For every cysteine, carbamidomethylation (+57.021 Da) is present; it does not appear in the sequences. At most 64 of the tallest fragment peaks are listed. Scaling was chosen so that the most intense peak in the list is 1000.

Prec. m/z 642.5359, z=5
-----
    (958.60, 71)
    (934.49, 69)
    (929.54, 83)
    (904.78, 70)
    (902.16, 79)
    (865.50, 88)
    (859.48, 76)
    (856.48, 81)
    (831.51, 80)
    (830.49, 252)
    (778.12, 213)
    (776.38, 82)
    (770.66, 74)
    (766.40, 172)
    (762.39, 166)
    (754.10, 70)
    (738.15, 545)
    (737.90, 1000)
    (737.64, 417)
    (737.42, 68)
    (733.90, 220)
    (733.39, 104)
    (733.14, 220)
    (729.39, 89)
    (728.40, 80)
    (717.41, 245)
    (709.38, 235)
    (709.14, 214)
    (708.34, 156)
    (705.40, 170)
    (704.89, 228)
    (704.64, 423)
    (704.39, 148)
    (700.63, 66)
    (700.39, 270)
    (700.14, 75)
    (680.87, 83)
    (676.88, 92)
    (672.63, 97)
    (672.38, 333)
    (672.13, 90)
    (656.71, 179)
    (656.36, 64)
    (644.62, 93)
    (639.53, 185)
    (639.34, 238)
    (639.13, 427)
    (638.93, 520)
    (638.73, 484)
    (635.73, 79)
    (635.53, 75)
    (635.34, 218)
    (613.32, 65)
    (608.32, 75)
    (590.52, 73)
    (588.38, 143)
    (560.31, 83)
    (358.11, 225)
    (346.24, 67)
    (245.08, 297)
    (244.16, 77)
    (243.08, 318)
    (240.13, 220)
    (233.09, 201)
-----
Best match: EMDEEDKAFKQKQKEEQKKLEELKAK with an M+1 precursor, probability 45%; EMDEEDKAFKQKQKEEQ(deam)KKLEELKAK, probability 5%; EMDEEDKAFKQKQ(deam)KEEQKKLEELKAK, probability 5%
Assigned peaks for the leading candidate:
y3 346.24
y5 588.38
y6 717.41
y7 830.49
y8 958.60
y18+++ 754.10
y6-NH3 700.39
y12-NH3++ 728.40
y14-NH3++ 856.48
b2-H2O 243.08
b3-H2O 358.11
a2 233.09
precursor-H2O^5 638.73
precursor-NH3^5 638.93
precursor-NH3^5 13C 639.13

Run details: The sample originates from Homo sapiens. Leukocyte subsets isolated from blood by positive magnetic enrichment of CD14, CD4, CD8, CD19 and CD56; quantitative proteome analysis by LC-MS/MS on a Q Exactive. Recorded for this sample: clinical group: rheumatoid arthritis; material: CD14+ monocytes; method: LC-MS/MS Q Exactive. Enzyme: trypsin. Fragmentation was done with HCD.